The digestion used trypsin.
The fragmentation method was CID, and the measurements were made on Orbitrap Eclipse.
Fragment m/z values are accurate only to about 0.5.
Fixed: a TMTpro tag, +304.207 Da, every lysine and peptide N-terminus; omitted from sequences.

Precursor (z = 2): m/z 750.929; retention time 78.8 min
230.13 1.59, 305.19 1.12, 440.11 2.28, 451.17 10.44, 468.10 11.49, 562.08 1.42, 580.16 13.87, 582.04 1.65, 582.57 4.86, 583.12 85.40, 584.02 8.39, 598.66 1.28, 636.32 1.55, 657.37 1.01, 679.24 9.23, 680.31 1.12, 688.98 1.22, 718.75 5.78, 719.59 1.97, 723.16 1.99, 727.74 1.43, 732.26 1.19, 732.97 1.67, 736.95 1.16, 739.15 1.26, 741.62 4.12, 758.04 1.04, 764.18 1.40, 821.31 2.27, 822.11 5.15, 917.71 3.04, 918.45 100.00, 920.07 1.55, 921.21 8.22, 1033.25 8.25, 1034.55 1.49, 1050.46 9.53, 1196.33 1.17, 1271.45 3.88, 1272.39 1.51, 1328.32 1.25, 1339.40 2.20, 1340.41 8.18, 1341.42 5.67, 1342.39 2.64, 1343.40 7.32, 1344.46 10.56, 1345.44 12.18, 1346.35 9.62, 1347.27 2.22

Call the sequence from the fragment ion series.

Precursor: m/z 750.929; charge: 2+; neutral mass: 1499.843 Da.

y series read C-terminus first; origin at water plus a proton (19.018):
y1 451.17: +432.15 = K(+304.21)
y2 580.16: +128.99 = E
y3 679.24: +99.08 = V
y5 821.31: +142.07 = a mass that would fit A + A
y6 918.45: +97.14 = P
End of the y ladder to MH+: 582.40 = a gap consistent with D + Y, or F + M, or M + M(+15.99), after taking off the terminal +304.21

In the b series, reading runs from the N-terminus and begins at a proton (1.007):
b1 468.10: +467.09 = Y with the terminal +304.21
b2 583.12: +115.02 = D
b(n) 822.11: +238.99 = a gap (residues unknown)
b(n) 921.21: +99.10 = V
b(n) 1050.46: +129.25 = E
Between the last b ion and the whole peptide (MH+ - H2O): 432.38 = K(+304.21)

Together the steps give YDP[142.07 Da]VEK, with each open stretch written as its mass.

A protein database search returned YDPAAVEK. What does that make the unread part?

142.07 Da is AA, whose residues add up to 142.074.
Calculated mass 1499.848 Da; observed 1499.843 Da.

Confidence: 0.99
Interpreted peaks:
mz,ion
440.11,a1
451.17,y1
468.10,b1
580.16,y2
583.12,b2
584.02,b2 M+1
679.24,y3
741.62,precursor-H2O^2+
821.31,y5
822.11,b5
918.45,y6
921.21,b6
1033.25,y7 or b7-NH3
1050.46,b7